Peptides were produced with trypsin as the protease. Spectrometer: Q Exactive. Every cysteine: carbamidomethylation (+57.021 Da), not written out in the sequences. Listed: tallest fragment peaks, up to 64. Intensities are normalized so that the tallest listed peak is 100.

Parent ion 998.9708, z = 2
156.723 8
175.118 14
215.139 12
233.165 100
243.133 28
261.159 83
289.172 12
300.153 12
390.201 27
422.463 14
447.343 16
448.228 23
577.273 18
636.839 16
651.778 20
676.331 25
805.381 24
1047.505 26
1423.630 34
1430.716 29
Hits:
1. FLELACDTLEEVESWR (0.99)
Formula: C88H133N21O30S
Matched intensity: 66%
Bond coverage: 7 of 15
Precursor neutral mass: 1995.927 Da
Order not fixed by the main ion series: F1-L2, L4-T8, L9-E10, E11-V12, S14-W15
Ion assignments: y(1) at 175.118 | y(3) at 448.228 | y(4) at 577.273 | y(6) at 805.381 | y(8) at 1047.505 | b(2) at 261.159 | b(3) at 390.201 | a(2) at 233.165 | internal TL at 215.139 | internal LE at 243.133